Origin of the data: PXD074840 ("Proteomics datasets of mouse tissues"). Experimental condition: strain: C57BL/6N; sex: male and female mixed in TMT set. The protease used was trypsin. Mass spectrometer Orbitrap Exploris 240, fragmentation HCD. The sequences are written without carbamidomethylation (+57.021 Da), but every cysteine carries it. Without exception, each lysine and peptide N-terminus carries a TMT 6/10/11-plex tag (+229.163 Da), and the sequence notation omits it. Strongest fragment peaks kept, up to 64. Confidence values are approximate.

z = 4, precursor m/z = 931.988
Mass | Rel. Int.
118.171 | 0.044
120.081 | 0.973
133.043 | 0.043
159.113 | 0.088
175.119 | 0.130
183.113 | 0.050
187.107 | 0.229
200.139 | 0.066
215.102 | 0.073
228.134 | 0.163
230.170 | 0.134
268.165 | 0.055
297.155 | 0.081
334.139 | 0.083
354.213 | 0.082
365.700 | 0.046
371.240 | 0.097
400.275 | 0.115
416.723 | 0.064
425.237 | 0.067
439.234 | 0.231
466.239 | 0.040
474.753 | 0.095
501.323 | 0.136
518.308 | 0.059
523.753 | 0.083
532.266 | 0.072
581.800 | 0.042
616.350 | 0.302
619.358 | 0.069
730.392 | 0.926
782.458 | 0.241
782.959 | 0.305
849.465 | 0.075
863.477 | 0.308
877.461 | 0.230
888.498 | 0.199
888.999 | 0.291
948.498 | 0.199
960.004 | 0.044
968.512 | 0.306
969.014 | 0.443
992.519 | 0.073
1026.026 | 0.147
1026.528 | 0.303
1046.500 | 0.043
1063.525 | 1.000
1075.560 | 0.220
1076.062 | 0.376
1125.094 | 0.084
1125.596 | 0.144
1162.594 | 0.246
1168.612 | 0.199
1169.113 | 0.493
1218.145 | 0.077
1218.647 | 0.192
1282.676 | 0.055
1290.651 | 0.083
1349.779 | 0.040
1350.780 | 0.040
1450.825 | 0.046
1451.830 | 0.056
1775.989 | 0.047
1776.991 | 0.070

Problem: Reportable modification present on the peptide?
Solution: No, none to report.

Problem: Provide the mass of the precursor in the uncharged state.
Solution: Computed: 3723.923 Da. Method: (m/z − 1.00728) × 4.

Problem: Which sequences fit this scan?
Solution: GLTDNFADVQVSVVDCPDLTKEPFTFPVR
Reliability: 0.99

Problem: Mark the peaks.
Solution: 120.081 is imm(F); 133.043 is imm(C(cam)); 159.113 is internal VS-CO; 175.119 is y1; 187.107 is internal VS; 200.139 is internal VQ-CO; 215.102 is internal DV; 228.134 is internal VQ; 230.170 is tag ion; 334.139 is internal FAD; 354.213 is y3-NH3; 371.240 is y3; 400.275 is b2; 501.323 is b3; 518.308 is y4; 616.350 is b4; 619.358 is y5; 730.392 is b5; 782.458 is y11++; 782.959 is y11++ isotope; 849.465 is a6; 863.477 is y7; 877.461 is b6; 888.498 is y13++; 888.999 is y13++ isotope; 948.498 is b7; 960.004 is y14-NH3++; 968.512 is y14++; 969.014 is y14++ isotope; 992.519 is y8; 1026.026 is y15++; 1026.528 is y15++ isotope; 1046.500 is b8-NH3; 1063.525 is b8; 1075.560 is y16++; 1076.062 is y16++ isotope; 1125.094 is y17++; 1125.596 is y17++ isotope; 1162.594 is b9; 1168.612 is y18++; 1169.113 is y18++ isotope; 1218.145 is y19++; 1218.647 is y19++ isotope; 1290.651 is b10; 1349.779 is y9; 1350.780 is y9 isotope; 1450.825 is y10; 1451.830 is y10 isotope; 1775.989 is y13; 1776.991 is y13 isotope

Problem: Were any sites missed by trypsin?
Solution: 1, after K21.

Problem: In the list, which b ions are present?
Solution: b2, b3, b4, b5, b6, b7, b8, b9 and b10.

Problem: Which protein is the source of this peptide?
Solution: Ester hydrolase C11orf54 homolog (Q91V76), residues 23 to 51.

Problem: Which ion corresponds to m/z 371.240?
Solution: At m/z 371.240: y3, corresponding to the last 3 residues (PVR), charge 1+.